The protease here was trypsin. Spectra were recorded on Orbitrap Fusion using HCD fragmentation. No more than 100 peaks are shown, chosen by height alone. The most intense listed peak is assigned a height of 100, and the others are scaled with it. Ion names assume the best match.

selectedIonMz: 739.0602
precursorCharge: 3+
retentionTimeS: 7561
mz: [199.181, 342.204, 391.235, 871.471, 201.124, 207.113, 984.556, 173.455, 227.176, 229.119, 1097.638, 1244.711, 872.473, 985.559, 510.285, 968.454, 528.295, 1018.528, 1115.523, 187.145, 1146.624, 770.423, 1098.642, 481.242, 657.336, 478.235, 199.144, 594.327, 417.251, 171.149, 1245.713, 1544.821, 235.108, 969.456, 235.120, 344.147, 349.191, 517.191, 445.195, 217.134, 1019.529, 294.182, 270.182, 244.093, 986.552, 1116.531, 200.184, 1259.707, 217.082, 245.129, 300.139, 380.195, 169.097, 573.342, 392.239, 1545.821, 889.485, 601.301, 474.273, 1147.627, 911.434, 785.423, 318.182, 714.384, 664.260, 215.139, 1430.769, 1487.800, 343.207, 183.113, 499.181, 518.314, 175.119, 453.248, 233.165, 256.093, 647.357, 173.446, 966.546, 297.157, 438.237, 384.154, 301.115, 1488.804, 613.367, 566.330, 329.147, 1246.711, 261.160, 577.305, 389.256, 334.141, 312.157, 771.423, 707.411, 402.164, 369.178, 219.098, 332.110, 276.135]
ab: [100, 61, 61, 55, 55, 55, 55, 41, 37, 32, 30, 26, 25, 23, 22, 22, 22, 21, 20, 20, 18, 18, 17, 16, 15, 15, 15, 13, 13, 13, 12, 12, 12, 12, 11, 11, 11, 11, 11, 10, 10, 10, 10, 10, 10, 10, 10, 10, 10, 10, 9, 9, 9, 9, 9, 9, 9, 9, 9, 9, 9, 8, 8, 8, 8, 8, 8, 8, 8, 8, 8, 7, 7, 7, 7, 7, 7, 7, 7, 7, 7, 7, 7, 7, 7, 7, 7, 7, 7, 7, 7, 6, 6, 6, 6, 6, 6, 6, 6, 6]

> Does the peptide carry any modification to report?
No reportable modification.

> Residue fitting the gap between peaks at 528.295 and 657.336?
With a residue mass of 129.043, glutamate (E) matches the gap of 129.041.

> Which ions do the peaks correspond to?
m/z 199.181: a2
m/z 200.184: a2 M+1
m/z 227.176: b2
m/z 244.093: int(GGE)
m/z 294.182: y2
m/z 301.115: int(GGGE)
m/z 334.141: int(GEF)
m/z 342.204: b3
m/z 343.207: b3 M+1
m/z 344.147: int(DID)
m/z 380.195: int(LEH)
m/z 391.235: y3
m/z 392.239: y3 M+1
m/z 445.195: int(DIDT)
m/z 481.242: int(TLEH)
m/z 510.285: y4-H2O
m/z 528.295: y4
m/z 657.336: y5
m/z 770.423: y6
m/z 771.423: y6 M+1
m/z 871.471: y7
m/z 872.473: y7 M+1
m/z 966.546: y8-H2O
m/z 984.556: y8
m/z 985.559: y8 M+1
m/z 1097.638: y9
m/z 1098.642: y9 M+1
m/z 1244.711: y10
m/z 1245.713: y10 M+1
m/z 1246.711: y10 M+2
m/z 1430.769: y12
m/z 1487.800: y13
m/z 1488.804: y13 M+1
m/z 1544.821: y14
m/z 1545.821: y14 M+1

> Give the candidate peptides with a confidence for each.
LLDIDTGGGEFLLTLEHPFK
Posterior probability: 0.99
Next best: none